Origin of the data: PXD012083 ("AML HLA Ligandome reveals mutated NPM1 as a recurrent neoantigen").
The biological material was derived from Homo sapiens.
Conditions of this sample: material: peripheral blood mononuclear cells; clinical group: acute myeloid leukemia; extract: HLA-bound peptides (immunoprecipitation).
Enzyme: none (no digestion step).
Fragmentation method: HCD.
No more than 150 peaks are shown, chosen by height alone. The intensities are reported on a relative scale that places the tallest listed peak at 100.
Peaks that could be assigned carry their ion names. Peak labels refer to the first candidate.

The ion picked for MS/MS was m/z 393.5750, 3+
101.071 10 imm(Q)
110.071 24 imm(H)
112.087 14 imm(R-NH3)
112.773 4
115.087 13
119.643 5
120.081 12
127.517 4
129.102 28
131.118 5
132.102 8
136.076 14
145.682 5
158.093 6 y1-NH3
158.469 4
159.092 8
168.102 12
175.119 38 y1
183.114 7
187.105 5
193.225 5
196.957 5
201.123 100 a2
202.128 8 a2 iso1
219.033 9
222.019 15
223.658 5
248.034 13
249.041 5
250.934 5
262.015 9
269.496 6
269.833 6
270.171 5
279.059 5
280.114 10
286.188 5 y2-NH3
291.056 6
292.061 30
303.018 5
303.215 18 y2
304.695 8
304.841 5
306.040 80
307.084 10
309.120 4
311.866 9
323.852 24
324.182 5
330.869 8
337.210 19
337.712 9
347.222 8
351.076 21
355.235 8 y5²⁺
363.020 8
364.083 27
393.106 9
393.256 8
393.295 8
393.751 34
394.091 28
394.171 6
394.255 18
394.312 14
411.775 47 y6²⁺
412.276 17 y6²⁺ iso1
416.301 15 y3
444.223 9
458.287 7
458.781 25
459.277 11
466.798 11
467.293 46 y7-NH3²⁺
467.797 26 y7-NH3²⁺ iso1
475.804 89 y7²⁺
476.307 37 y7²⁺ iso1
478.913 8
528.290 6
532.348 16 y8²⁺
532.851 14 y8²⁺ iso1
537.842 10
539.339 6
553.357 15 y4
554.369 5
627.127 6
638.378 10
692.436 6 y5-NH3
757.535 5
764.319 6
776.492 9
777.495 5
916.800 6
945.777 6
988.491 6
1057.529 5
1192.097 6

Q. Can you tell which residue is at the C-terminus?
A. R, that is, arginine.

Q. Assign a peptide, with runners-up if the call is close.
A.
1) DLQLRHIKR | 0.99

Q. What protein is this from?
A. BEN domain-containing protein 5 (BEND5, Q7L4P6), residues 113 to 121.

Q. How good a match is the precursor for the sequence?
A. A theoretical m/z of 393.5754 puts the error at -1.0 ppm.